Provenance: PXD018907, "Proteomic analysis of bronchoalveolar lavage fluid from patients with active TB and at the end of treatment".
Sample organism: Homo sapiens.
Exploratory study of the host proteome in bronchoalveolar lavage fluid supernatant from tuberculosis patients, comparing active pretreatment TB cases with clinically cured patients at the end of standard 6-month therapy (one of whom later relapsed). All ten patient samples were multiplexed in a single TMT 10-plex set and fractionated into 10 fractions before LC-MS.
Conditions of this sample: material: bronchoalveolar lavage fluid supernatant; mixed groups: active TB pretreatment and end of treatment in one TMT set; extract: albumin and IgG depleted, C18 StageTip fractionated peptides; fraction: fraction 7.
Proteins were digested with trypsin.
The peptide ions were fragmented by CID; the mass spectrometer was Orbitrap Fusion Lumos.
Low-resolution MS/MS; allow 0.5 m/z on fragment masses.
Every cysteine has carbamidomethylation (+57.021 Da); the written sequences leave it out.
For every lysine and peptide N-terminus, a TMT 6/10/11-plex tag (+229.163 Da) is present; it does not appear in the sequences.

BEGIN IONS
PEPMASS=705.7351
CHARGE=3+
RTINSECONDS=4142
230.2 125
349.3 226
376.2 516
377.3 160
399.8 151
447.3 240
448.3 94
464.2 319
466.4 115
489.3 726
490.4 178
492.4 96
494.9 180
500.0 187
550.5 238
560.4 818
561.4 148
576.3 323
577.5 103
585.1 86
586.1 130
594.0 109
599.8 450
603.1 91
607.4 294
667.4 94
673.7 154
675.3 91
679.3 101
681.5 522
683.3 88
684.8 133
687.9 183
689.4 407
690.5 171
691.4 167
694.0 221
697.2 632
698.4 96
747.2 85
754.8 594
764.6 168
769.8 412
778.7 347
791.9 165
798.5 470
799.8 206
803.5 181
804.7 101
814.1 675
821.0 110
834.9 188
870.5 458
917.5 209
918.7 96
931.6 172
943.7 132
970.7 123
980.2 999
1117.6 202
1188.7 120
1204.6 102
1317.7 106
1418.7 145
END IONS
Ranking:
1) FAQINQGESITHALK [99%]
Mods: only the fixed ones
Chemical formula: C89[13C]8H157N23[15N]2O27
Share of listed intensity explained: 47%
Source protein: Adenylyl cyclase-associated protein 1 (CAP1, Q01518)
Taxon: Homo sapiens
Interpreted peaks:
mz,ion
376.2,y1 +K
489.3,y2 +L
560.4,y3 +A
798.5,y5 +TH
399.8,y5++
500.0,y7++ +SI
834.9,y13++
576.3,b3 +FAQ
689.4,b4 +I
803.5,b5 +N
931.6,b6 +Q
466.4,b6++
494.9,b7++ +G
1117.6,b8 +E
1204.6,b9 +S
603.1,b9++
1317.7,b10 +I
1418.7,b11 +T
778.7,b12++ +H
814.1,b13++ +A
550.5,b8-H2O++
594.0,b9-H2O++
349.3,a1 or y4++
377.3,y1 13C
490.4,y2 13C
561.4,y3 13C
577.5,b3 13C
690.5,b4 13C